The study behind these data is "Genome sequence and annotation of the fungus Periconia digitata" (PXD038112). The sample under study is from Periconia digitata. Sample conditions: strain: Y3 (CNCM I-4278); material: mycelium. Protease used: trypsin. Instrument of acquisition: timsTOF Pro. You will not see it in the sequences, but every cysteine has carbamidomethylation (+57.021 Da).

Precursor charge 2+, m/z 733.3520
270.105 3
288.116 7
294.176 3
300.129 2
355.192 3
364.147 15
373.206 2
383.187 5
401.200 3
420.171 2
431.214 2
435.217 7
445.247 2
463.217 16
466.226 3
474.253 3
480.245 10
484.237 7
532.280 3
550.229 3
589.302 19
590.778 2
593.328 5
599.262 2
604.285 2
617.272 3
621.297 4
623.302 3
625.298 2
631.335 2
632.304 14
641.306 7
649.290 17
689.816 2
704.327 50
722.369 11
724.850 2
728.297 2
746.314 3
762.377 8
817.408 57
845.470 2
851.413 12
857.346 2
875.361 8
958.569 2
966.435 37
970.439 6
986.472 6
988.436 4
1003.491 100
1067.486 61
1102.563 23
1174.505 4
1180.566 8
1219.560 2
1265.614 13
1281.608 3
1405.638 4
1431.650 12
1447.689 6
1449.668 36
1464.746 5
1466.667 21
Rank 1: AEYVWIDGSNGVR
Chance of being right: 99%
Precursor error: -7.0 ppm | Protein match: Glutamine synthetase (PDIGIT_LOCUS3313, A0A9W4XJ08) | Protein's organism: Periconia digitata | Measured neutral mass: 1464.689 Da | Termini: one end was not made by the enzyme | Order not shown by the fragments: A1-E2, N10-R13
Identified fragments: y4 445.247 | y5 532.280 | y6 589.302 | y7 704.327 | y8 817.408 | y9 1003.491 | y10 1102.563 | y11 1265.614 | b3 364.147 | b4 463.217 | b5 649.290 | b6 762.377 | y9-NH3 986.472 | b11-H2O 1174.505 | a5 621.297 | p-NH3++ 724.850